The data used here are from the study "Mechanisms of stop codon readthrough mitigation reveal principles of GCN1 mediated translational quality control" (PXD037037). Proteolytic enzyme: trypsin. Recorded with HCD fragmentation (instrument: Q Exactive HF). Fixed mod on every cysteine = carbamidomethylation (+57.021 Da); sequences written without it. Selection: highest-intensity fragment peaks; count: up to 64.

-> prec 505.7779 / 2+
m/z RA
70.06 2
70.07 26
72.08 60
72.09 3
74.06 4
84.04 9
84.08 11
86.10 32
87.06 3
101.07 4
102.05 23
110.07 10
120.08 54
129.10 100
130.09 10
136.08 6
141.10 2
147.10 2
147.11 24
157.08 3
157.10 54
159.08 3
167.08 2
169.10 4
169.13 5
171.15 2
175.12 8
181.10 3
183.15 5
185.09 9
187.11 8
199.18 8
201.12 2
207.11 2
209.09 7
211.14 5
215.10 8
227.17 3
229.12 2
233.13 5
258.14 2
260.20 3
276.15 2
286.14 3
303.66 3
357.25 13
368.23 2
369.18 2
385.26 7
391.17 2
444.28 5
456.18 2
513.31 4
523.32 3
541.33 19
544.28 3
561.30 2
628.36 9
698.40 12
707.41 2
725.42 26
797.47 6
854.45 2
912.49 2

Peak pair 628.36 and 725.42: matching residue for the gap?
Delta = 97.06; match: proline (P) (residue mass 97.05).

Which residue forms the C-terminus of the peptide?
Lysine, K.

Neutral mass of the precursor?
The neutral mass is 1009.541 Da, from (m/z − 1.00728) × 2.

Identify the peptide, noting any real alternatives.
  GVEPSPSPIK 0.99

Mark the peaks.
129.10 = a2 | 72.08 = imm. V | 157.10 = b2 | 86.10 = imm. L/I | 70.07 = imm. P | 725.42 = y7 | 147.11 = y1 | 102.05 = imm. E | 541.33 = y5 | 357.25 = y3 | 84.08 = imm. K-NH3 | 130.09 = y1-NH3 | 84.04 = imm. E-H2O | 628.36 = y6 | 185.09 = internal-PS | 444.28 = y4 | 211.14 = internal-PI | 183.15 = internal-PI-CO | 286.14 = b3 | 523.32 = y5-H2O | 260.20 = y2 | 258.14 = a3 | 707.41 = y7-H2O | 854.45 = y8 | 369.18 = internal-PSPS | 201.12 = internal-VE-CO | 229.12 = internal-VE | 167.08 = internal-PS-H2O

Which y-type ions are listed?
y1, y2, y3, y4, y5, y6, y7 and y8.

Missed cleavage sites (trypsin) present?
Zero missed sites.

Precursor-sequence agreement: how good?
The error is -3.1 ppm, given a calculated m/z of 505.7795.

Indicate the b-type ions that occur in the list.
b2 and b3.